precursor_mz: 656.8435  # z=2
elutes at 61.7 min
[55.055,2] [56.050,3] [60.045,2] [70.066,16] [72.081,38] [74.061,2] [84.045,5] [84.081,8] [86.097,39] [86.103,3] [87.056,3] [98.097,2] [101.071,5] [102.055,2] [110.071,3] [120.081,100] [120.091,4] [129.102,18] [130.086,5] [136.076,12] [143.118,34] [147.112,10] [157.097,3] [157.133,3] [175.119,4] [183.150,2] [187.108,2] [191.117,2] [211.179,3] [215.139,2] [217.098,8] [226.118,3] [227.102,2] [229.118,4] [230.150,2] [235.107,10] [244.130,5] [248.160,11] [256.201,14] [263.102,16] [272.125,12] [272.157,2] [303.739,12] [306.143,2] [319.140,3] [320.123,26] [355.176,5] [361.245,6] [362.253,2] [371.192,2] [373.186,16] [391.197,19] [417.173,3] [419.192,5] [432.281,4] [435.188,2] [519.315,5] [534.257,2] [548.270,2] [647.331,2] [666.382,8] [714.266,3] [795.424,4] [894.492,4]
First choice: FN[Deamidated]GVVEFSALTK - secure, 99%
Formula: C61H93N13O19; Theoretical neutral mass: 1311.6711 Da; Intensity explained: 67%; Bonds covered: 10 of 11; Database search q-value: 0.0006; Measured neutral mass: 1311.672 Da
Labelled peaks: 120.081 = Imm-F, 86.097 = Imm-L/I, 72.081 = Imm-V, 320.123 = b3, 391.197 = a4, 129.102 = y1-H2O, 263.102 = b2, 272.125 = int(N[Deamidated]GV), 248.160 = y2, 235.107 = a2, 147.112 = y1, 666.382 = y6, 84.081 = Imm-K-NH3, 361.245 = y3, 130.086 = y1-NH3, 519.315 = y5, 419.192 = b4, 84.045 = Imm-E-H2O, 229.118 = int(VE), 432.281 = y4, 894.492 = y8, 795.424 = y7, 157.097 = int(GV), 215.139 = int(LT), 102.055 = Imm-E, 371.192 = int(N[Deamidated]GVV), 60.045 = Imm-S, 74.061 = Imm-T, 306.143 = int(FSA), 435.188 = int(EFSA), 230.150 = y2-H2O

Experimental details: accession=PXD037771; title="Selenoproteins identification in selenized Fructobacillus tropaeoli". Organism: Fructobacillus tropaeoli. Conditions of this sample: strain: CRL 2034; material: cell-free extract; medium: MRSf; time: 24 h growth; extract: size-exclusion chromatography selenium peak fraction, trypsin digest. Peptides were generated by digestion with trypsin. Fragmentation was carried out by HCD, with Q Exactive HF as the instrument.